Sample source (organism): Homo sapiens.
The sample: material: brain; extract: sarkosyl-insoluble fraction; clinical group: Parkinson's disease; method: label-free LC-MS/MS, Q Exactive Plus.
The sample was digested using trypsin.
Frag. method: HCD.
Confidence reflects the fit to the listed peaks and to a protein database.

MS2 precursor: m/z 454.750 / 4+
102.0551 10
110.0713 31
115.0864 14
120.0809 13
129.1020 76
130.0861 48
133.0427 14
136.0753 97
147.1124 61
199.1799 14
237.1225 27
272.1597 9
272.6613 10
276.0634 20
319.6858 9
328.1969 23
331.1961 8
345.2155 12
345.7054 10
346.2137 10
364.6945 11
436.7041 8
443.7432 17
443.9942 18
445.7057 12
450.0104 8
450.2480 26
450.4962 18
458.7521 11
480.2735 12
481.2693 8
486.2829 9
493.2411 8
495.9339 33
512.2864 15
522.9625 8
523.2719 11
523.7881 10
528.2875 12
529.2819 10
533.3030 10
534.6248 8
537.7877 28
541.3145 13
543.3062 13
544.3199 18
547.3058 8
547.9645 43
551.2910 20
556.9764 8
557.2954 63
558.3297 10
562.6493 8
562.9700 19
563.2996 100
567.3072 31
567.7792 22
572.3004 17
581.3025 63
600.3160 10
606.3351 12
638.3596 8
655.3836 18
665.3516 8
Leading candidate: TYLRRPEASSPARPSK (99%)
Molecular formula: C78H130N26O24
Theoretical neutral mass: 1814.9751 Da
Explained intensity: 51%
Bond coverage: 9 of 15
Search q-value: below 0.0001
From protein: Receptor-type tyrosine-protein phosphatase N2 (PTPRN2, Q92932)
Protein positions: 115-130
Observed mass: 1814.971 Da
Stretches of unproven order: T1-R5, P6-E7, A8-S9
Peak labels:
147.1124,y1
331.1961,y3
558.3297,y5
655.3836,y6
328.1969,y6^2
345.7054,b5^2
458.7521,b7^2
537.7877,b9^2
581.3025,b10^2
665.3516,b12^2
495.9339,b13^3
528.2875,b14^3
557.2954,b15^3
129.1020,y1-18
130.0861,y1-17
638.3596,y6-17
319.6858,y6-17^2
572.3004,b10-18^2
237.1225,a2
450.2480,prec-18^4
450.4962,prec-17^4
102.0551,imm. E
136.0753,imm. Y